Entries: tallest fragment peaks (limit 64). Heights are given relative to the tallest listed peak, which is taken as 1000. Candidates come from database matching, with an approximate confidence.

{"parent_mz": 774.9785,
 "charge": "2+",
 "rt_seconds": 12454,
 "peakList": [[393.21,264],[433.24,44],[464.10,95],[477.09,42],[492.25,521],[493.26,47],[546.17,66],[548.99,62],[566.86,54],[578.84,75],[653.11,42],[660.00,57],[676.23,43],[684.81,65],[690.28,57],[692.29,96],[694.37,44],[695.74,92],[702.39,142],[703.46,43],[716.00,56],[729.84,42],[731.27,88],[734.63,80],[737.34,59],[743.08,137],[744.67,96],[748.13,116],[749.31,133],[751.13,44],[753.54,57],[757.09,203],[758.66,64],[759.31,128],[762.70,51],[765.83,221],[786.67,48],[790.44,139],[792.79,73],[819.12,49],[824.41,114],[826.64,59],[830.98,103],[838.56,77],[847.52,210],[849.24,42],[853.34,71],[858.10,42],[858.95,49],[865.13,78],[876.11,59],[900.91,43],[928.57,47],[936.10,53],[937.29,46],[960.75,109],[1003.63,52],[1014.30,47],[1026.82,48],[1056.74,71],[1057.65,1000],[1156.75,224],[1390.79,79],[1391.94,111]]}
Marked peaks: 433.24 -> y2 +GK(+229.16), 790.44 -> y5 +PFL, 847.52 -> y6 +G, 960.75 -> y7 +L, 1057.65 -> y8 +P, 1156.75 -> y9 +V, 578.84 -> y9++, 393.21 -> b1 +(+229.16)-Y, 492.25 -> b2 +V, 702.39 -> b4 +PL, 759.31 -> b5 +G, 1003.63 -> b7 +PF, 838.56 -> b6-H2O, 765.83 -> prec-H2O++, 493.26 -> b2 iso1, 703.46 -> b4 iso1
Peptide: (+229.16)-YVPLGPFLGK(+229.16) [99%]
Modified residues: a TMT 6/10/11-plex tag on the N-terminus and a TMT 6/10/11-plex tag on K10
Molecular formula: C71[13C]8H123N13[15N]2O16
Monoisotopic mass: 1547.9481 Da
Explained intensity: 49%
Backbone bonds with an ion: 7 of 9
Source protein: Fumarylacetoacetase (Fah, P25093)
Residues: 244-253
Organism: Rattus norvegicus
Residues whose order the peaks leave open: P6-F7, G9-K10

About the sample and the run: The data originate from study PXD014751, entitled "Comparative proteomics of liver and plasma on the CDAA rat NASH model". The sample analysed here came from Rattus norvegicus. Recorded for this sample: strain: Han Wistar (RjHan:WI); time: 12 weeks on diet; diet: CDAA and CSAA animals mixed in one TMT plex. The protease used was trypsin. Instrument used: Orbitrap Fusion Lumos. Fragmentation used: CID. Low-resolution MS/MS; allow 0.5 m/z on fragment masses.